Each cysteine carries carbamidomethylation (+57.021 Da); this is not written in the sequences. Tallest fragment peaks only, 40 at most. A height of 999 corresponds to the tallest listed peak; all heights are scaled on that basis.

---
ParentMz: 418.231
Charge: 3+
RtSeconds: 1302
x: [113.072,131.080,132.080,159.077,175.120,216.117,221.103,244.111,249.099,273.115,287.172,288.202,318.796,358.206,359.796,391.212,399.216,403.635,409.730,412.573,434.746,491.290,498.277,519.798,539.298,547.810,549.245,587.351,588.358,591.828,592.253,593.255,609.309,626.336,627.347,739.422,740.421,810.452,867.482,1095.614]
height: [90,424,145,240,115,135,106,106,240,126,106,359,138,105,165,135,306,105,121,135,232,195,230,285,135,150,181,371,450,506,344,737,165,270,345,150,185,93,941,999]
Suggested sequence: ASGGIGGLQIHSR (confidence 99%)
PTMs: none; Chemical formula: C52H89N19O17; Monoisotopic mass: 1251.6684 Da; Explained intensity: 24%; Bonds covered: 6 of 12; Species: Actinidia chinensis
Peak identities:
y1 175.120
y3 399.216
y7 810.452
y8 867.482
y11^2 547.810
b2 159.077
b4 273.115
y11-NH3^2 539.298
a2 131.080

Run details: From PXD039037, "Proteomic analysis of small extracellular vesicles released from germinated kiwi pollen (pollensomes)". Organism(s): Actinidia chinensis. The sample: material: extracellular vesicles from pollen; treatment: germinated pollen; medium: germination medium (10% sucrose, boric acid, calcium nitrate). The enzyme used for digestion was trypsin. Recorded on TripleTOF 6600.